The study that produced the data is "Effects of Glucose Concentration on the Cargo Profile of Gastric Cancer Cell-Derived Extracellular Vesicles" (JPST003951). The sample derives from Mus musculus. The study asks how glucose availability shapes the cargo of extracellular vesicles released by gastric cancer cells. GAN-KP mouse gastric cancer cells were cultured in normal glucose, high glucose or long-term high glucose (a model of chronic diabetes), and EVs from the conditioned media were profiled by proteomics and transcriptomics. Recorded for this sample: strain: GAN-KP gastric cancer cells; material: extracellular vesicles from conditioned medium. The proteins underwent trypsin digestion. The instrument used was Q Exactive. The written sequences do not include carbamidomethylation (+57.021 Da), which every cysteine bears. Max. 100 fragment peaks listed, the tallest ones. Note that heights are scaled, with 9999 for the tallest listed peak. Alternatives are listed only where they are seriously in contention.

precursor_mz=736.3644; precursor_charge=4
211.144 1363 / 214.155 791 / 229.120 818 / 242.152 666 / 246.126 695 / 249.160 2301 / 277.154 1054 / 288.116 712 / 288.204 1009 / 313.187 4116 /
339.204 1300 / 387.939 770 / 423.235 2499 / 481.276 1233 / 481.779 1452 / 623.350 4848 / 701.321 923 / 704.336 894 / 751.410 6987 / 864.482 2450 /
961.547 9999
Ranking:
1. AQLYIDCDKMESAELDVPIQSIFTR (prob. 90%)
Modified residues: only the fixed ones
Chemical formula: C128H204N32O43S2
Calculated monoisotopic mass: 2941.4201 Da
Precursor error: +2.8 ppm
Explained intensity: 83%
Protein match: Thrombospondin-1 (Thbs1, P35441)
Organism: Mus musculus
Order not shown by the fragments: A1-L3, Y4-V17, P18-I19, S21-I22, F23-R25
Marked peaks: 211.144 int(PI); 229.120 int(ID); 249.160 int(LY-CO); 277.154 int(LY); 288.116 int(ESA); 313.187 b3; 339.204 int(PIQ); 423.235 y3; 481.276 y8 2+; 481.779 y8 2+ isotope; 623.350 y5; 751.410 y6; 961.547 y8